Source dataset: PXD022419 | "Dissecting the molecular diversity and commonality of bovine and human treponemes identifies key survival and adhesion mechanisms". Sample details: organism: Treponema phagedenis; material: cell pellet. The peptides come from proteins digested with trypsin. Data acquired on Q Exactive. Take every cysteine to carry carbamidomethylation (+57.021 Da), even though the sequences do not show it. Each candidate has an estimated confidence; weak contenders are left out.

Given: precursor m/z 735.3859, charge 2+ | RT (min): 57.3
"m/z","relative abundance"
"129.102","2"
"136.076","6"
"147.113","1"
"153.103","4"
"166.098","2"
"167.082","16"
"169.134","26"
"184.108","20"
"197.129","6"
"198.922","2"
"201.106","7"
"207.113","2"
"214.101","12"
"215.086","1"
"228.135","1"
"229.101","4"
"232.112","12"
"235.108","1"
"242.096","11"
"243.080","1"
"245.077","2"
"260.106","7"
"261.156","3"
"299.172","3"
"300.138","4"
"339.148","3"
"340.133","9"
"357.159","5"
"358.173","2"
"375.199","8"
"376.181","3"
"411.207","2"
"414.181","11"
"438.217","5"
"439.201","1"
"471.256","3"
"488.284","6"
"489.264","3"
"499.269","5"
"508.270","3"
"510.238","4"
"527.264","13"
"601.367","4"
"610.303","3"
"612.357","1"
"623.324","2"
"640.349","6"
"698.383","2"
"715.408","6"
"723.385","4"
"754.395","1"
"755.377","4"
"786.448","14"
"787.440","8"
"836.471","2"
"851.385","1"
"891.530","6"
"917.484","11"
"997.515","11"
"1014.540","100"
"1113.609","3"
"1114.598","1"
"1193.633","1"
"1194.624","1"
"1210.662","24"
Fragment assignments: 147.113 (y1); 261.156 (y3); 375.199 (y4); 488.284 (y5); 601.367 (y6); 715.408 (y7); 786.448 (y8); 917.484 (y9); 1014.540 (y10); 1113.609 (y11); 1210.662 (y12); 260.106 (b2); 357.159 (b3); 129.102 (y1-H2O); 358.173 (y4-NH3); 471.256 (y5-NH3); 698.383 (y7-NH3); 997.515 (y10-NH3); 1193.633 (y12-NH3); 242.096 (b2-H2O); 243.080 (b2-NH3); 339.148 (b3-H2O); 340.133 (b3-NH3); 438.217 (b4-H2O); 439.201 (b4-NH3); 851.385 (b8-H2O); 232.112 (a2); 169.134 (int(PV-CO)); 197.129 (int(PV)); 201.106 (int(MP-CO)); 228.135 (int(NI)); 229.101 (int(MP)); 299.172 (int(ANI)); 300.138 (int(PMA)); 414.181 (int(PMAN)); 527.264 (int(PMANI)); 610.303 (int(PVPMAN)); 640.349 (int(PMANII))
Peptide call: QMPVPMANIINGGK [99%]
PTMs: none; Calculated mass: 1468.7530 Da; Intensity explained: 74%; Backbone bonds with an ion: 11 of 13; Specificity: one end was not made by the enzyme; Order not shown by the fragments: Q1-M2